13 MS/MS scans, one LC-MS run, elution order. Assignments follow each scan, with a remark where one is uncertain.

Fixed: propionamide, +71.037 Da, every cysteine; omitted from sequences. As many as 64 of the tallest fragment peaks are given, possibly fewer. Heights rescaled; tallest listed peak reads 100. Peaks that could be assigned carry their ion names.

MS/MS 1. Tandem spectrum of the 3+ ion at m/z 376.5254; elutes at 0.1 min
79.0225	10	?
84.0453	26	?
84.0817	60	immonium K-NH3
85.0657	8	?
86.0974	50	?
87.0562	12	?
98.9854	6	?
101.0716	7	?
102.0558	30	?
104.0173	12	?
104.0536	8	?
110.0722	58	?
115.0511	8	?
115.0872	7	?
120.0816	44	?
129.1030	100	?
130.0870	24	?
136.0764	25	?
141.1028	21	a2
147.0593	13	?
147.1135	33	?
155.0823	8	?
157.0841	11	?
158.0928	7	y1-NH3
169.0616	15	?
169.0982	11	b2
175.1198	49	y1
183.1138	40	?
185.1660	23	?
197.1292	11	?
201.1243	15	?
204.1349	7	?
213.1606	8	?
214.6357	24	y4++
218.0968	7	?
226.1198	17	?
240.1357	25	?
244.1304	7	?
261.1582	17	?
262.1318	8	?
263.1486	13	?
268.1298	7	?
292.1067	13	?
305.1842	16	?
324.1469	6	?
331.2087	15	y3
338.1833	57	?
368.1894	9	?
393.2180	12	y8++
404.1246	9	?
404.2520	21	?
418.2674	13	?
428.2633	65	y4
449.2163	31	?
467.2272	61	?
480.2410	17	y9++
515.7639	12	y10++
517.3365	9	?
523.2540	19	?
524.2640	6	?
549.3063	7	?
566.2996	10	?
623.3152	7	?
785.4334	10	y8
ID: PACGGDKPGVR
Probability correct: 0.99
Lower-ranked matches: none
Modified residues: only the fixed ones
Cleavages seen: 6 of 10
Stretches of unproven order: G4-K7, G9-V10

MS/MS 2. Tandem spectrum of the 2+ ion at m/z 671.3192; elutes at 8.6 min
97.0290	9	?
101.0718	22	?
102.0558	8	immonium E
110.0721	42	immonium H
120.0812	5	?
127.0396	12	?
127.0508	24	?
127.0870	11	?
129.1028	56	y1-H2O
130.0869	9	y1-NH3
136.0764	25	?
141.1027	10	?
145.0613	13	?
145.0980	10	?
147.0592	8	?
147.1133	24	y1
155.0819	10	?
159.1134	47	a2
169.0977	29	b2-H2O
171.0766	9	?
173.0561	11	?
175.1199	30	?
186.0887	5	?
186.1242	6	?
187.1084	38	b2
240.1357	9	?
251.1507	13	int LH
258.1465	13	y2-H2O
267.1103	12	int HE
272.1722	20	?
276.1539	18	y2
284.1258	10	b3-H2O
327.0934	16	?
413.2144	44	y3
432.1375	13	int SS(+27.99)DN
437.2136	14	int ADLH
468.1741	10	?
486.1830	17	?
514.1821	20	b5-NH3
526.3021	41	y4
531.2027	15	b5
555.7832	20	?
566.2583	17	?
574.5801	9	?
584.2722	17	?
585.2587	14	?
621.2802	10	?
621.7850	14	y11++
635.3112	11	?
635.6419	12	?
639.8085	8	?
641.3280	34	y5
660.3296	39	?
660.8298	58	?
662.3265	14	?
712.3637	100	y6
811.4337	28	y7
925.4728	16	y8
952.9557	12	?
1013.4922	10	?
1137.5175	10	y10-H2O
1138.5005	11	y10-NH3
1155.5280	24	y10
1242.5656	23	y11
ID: VSS(+27.99)DNVADLHEK
Probability correct: 0.90
Lower-ranked matches: none
Modified residues: formylation on S3
Cleavages seen: 10 of 11
Stretches of unproven order: S3-D4

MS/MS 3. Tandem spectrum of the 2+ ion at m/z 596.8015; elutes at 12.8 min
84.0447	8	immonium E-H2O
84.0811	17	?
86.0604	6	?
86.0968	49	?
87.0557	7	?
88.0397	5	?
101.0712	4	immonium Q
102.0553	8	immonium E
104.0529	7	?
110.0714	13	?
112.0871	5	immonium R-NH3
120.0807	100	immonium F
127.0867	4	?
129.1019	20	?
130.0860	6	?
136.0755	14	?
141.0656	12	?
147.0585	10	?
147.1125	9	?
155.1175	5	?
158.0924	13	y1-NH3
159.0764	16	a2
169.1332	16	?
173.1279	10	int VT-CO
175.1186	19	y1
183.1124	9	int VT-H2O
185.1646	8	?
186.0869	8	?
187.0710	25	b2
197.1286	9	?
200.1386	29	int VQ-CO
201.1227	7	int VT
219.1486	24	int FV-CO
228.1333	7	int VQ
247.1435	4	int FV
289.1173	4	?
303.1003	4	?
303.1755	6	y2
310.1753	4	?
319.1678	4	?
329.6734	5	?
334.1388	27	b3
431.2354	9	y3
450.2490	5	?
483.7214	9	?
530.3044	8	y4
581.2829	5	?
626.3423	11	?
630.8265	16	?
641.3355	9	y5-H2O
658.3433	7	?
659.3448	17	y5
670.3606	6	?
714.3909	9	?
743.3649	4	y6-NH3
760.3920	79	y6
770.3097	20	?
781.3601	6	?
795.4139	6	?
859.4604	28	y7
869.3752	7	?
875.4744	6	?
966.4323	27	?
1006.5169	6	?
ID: GEFVTT(+27.99)VQQR
Probability correct: 0.90
Lower-ranked matches: none
Modified residues: formylation on T6
Cleavages seen: 8 of 9
Stretches of unproven order: G1-E2

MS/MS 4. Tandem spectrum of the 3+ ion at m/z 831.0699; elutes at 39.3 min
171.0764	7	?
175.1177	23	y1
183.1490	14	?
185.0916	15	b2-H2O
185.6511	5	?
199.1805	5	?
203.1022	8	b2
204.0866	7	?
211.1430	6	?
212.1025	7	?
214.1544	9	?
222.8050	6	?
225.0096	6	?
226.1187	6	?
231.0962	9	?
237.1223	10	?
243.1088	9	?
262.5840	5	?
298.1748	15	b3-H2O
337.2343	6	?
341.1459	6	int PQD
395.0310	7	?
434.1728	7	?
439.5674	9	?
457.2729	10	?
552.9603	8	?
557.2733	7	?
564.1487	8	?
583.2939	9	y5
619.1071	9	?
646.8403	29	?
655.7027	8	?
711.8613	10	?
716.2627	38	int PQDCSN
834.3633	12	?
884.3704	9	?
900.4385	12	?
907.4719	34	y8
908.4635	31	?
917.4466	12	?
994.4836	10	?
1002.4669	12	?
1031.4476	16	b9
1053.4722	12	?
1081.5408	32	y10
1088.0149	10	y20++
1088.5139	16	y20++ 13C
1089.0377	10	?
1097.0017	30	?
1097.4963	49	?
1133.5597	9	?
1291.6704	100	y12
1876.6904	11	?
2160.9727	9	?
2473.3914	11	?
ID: TTLPQDCSNPAPLSSPLNGVHDR with an M+1 precursor
Probability correct: 0.60
Lower-ranked matches: TTLPQDCSN(+0.98)PAPLSSPLNGVHDR, 0.20; TTLPQ(+0.98)DCSNPAPLSSPLNGVHDR, 0.05
A deamidated peptide is hard to tell from a heavier isotope of the unmodified one.

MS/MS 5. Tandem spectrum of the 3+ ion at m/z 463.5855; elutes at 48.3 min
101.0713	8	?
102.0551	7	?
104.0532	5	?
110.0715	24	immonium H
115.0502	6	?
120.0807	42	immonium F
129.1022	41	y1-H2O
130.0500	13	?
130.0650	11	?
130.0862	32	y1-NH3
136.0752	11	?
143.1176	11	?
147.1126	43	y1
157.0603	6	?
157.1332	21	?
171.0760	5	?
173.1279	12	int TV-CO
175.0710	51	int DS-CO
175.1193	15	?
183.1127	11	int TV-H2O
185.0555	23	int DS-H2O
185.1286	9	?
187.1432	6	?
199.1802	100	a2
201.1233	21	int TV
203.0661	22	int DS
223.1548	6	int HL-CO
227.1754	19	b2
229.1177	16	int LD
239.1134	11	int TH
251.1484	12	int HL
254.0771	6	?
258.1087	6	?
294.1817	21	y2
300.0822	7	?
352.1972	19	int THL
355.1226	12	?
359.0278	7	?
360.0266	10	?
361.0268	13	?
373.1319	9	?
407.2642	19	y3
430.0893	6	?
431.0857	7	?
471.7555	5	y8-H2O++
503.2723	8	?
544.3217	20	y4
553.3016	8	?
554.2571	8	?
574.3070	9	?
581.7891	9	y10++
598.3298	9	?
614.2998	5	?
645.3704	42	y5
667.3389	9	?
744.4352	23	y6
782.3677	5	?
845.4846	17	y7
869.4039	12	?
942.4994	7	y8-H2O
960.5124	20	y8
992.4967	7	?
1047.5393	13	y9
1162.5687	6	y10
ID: LLDSS(+27.99)TVTHLFK
Probability correct: 0.85
Lower-ranked matches: none
Modified residues: formylation on S5
Cleavages seen: 10 of 11
Stretches of unproven order: none

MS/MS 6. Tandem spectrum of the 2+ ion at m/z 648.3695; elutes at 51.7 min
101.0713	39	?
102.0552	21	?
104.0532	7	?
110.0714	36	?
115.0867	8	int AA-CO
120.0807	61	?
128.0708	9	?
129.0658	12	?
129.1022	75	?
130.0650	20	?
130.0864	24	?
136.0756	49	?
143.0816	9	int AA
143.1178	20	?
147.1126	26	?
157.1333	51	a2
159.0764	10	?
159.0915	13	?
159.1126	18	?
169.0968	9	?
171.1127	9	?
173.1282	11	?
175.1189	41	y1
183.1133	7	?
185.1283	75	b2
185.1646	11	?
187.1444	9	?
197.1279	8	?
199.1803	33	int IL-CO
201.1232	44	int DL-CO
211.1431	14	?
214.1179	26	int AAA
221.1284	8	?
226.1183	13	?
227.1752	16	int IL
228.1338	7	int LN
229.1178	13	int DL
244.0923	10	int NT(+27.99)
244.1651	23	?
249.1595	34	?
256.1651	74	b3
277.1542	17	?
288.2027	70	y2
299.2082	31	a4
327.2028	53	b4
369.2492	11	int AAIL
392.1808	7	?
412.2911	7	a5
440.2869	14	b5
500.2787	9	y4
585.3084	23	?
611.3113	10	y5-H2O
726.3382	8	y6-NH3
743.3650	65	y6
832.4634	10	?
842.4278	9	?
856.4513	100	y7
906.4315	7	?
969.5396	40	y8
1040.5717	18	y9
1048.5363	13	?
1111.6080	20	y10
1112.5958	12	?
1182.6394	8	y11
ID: IAAAILNT(+27.99)PDLR
Probability correct: 0.90
Lower-ranked matches: none
Modified residues: formylation on T8
Cleavages seen: 9 of 11
Stretches of unproven order: N7-T8, P9-D10

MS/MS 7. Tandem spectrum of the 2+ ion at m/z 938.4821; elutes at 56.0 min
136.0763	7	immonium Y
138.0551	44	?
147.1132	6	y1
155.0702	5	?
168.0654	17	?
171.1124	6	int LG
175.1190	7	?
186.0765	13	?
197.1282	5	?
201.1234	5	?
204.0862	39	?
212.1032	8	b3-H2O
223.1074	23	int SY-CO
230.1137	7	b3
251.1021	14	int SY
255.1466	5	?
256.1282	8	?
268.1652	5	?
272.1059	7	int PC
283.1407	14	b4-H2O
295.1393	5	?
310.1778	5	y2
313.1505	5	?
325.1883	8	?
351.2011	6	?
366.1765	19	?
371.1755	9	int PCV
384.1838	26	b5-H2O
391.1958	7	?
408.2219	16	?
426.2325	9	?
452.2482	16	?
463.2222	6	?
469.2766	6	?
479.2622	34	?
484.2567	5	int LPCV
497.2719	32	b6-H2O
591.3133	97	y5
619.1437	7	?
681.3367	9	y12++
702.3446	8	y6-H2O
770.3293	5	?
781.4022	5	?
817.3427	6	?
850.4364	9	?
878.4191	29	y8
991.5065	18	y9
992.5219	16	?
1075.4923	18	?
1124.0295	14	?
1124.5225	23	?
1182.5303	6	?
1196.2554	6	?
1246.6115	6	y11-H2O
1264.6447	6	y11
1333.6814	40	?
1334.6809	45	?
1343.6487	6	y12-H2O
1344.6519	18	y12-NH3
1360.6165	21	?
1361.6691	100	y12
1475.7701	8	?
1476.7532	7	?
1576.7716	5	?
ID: GATATLPCVLGTT(+27.99)PPSYK
Probability correct: 0.35
Lower-ranked matches: GATATLPCVLGT(+27.99)TPPSYK, 0.05
Same sequence; the site is what is uncertain.

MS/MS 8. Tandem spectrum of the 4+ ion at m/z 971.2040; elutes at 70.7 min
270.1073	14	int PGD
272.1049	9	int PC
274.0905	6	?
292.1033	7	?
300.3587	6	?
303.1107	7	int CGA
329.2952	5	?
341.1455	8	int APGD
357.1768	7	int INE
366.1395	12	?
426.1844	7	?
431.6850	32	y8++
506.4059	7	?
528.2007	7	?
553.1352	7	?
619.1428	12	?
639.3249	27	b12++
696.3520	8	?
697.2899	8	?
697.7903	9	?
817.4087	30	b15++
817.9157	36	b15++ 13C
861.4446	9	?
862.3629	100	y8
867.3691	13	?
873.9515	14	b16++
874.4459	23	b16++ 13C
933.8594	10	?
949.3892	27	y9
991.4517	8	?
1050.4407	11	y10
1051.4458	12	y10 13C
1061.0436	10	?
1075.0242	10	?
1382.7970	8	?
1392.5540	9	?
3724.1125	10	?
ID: LSAHTHTLSLTDINELVCGAPGDAPCATSPCGGAGCR with an M+2 precursor
Probability correct: 0.60
Lower-ranked matches: none

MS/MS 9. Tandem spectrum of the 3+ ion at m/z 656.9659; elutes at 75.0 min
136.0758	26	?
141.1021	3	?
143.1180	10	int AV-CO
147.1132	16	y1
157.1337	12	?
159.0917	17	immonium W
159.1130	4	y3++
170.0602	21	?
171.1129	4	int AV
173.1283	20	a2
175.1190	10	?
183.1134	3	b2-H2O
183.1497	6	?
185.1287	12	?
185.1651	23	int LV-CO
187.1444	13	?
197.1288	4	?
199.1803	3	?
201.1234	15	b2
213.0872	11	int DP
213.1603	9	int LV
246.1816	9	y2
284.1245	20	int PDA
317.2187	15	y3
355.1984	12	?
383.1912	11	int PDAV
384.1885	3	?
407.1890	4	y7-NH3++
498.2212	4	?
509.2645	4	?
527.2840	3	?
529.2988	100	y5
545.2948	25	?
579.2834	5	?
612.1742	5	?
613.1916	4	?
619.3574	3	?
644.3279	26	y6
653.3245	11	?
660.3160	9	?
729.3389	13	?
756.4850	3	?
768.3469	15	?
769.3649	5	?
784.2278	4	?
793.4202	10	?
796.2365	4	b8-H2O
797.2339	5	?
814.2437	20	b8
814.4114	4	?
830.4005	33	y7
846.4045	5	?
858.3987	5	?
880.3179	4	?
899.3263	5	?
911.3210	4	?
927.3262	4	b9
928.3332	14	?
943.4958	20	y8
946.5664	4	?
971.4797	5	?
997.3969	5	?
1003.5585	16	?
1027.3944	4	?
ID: ISVGSDSDLVIWDPDAVK with an iron(III) ion in place of three protons (+52.911 Da) (unlocalised)
Probability correct: 0.90
Lower-ranked matches: none

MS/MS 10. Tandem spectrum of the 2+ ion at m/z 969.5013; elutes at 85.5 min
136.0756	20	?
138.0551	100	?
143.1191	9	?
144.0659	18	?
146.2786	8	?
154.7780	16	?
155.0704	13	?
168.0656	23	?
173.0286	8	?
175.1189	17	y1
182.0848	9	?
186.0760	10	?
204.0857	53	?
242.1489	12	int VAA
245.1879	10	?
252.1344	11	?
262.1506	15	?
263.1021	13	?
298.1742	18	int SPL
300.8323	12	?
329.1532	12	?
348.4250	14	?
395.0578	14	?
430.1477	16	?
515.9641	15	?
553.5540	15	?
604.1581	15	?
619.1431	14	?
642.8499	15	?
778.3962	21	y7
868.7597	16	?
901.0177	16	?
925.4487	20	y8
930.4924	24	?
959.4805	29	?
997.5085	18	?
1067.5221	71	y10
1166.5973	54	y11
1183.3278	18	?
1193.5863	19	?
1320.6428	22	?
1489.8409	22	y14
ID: TN(+0.98)GSSPLLVAAFGACSLTR with an M+1 precursor
Probability correct: 0.65
Lower-ranked matches: TNGSSPLLVAAFGACSLTR with an M+2 precursor, 0.15
A deamidated peptide is hard to tell from a heavier isotope of the unmodified one.

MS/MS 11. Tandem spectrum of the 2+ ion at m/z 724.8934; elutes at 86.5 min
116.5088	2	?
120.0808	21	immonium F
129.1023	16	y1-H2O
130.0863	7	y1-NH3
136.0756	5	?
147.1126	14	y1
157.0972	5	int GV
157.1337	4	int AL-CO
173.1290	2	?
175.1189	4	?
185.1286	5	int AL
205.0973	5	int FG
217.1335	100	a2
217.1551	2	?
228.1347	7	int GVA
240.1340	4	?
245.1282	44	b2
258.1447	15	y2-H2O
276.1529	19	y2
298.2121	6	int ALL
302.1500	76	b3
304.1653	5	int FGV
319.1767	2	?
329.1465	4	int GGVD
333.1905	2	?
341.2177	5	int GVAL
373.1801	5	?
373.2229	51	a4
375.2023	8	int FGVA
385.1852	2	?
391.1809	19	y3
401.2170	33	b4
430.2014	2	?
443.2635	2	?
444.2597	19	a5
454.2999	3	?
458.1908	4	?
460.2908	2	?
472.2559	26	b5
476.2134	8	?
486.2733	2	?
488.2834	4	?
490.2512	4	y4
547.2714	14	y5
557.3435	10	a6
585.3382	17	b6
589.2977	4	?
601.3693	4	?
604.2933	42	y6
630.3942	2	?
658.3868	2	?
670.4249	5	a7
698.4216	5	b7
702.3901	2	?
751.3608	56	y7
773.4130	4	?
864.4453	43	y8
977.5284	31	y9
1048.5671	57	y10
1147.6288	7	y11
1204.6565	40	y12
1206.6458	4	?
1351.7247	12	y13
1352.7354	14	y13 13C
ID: PFGVALLFGGVDEK
Probability correct: 0.90
Lower-ranked matches: none
Modified residues: none
Cleavages seen: 13 of 13
Stretches of unproven order: none

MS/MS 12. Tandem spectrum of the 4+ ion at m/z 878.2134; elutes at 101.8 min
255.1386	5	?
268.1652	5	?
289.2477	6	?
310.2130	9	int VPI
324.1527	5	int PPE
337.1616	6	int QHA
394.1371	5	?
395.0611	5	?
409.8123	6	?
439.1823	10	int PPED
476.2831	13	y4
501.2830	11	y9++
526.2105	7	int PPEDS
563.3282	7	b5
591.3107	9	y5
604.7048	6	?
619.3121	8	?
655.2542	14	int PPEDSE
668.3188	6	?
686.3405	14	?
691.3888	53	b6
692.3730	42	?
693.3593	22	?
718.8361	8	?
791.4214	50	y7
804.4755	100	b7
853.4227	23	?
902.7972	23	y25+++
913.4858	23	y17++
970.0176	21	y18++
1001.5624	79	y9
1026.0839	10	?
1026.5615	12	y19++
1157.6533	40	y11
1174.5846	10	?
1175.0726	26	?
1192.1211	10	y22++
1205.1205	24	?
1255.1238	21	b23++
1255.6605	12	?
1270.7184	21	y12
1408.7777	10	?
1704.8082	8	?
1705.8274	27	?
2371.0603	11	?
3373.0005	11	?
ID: LIQHAQIPPEDSEIITN(+0.98)MAHLGVPIVTDSTLR
Probability correct: 0.70
Lower-ranked matches: none

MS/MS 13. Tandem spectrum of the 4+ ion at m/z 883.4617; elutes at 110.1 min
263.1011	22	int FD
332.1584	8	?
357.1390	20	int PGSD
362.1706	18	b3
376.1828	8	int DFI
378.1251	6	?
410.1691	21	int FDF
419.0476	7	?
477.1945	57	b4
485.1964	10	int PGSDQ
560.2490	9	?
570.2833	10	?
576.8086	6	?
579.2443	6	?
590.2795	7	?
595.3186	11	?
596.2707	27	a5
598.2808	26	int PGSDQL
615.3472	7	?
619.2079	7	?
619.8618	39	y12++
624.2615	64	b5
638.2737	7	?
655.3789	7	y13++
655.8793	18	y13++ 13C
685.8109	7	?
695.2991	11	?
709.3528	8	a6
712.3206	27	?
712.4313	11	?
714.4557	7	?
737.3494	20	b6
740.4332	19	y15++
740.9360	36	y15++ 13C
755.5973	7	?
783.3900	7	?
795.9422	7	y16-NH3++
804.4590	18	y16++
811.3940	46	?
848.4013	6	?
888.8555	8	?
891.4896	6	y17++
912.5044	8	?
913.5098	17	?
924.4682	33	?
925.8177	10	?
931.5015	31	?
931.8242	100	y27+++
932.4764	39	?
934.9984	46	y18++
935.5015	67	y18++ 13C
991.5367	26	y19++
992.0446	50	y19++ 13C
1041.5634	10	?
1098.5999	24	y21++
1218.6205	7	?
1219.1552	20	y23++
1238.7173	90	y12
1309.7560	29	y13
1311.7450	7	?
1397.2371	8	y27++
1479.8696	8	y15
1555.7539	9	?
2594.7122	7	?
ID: DVFDFIPGSDQLN(+0.98)VISCQGLAPSQGRPGLSLVK with an M+1 precursor
Probability correct: 0.65
Lower-ranked matches: DVFDFIPGSDQLNVISCQGLAPSQGRPGLSLVK with an M+2 precursor, 0.20
A deamidated peptide is hard to tell from a heavier isotope of the unmodified one.

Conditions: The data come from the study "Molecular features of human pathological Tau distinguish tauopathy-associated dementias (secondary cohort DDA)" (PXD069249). Organism: Homo sapiens. Sample conditions: material: brain tissue, Brodmann area 39; extract: sarkosyl-insoluble fraction; clinical group: progressive supranuclear palsy. Digestion of the proteins employed trypsin. Tandem mass spectra were obtained on Q Exactive HF by means of HCD fragmentation.